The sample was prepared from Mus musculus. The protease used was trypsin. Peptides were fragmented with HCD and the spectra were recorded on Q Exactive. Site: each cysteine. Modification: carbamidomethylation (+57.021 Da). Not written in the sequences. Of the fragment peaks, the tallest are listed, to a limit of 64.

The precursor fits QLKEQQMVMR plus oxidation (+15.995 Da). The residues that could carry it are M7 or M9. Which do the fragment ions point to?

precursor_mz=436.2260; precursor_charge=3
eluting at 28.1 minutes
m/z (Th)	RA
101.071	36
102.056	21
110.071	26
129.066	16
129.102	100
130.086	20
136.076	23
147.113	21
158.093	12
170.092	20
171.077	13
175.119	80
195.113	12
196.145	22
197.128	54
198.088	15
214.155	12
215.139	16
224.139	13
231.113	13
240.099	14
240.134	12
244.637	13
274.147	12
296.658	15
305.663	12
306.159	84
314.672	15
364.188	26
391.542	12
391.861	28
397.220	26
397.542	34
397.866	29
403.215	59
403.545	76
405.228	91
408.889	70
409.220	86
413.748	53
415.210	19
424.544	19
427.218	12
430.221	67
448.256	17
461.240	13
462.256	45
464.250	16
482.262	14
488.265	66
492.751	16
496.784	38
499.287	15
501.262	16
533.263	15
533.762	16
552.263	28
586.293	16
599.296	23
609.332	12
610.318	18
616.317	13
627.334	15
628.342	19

QLKEQQM[Oxidation]VMR, modified at M7. When tested against y2 at 306.159, y3 at 405.228 and b8 2+ at 501.262, the placement at M7 holds and the placement at M9 does not.

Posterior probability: 99%
Interpreted peaks:
101.071: a1
102.056: imm E
158.093: y1-NH3
175.119: y1
214.155: a2
224.139: b2-H2O
305.663: b5-NH3 2+
306.159: y2
405.228: y3
430.221: parent-H2O 3+
482.262: b4-NH3
488.265: y4-CH4SO
499.287: b4
501.262: b8 2+
533.263: y8 2+
533.762: y8 2+ M+1
552.263: y4
609.332: b5-H2O
610.318: b5-NH3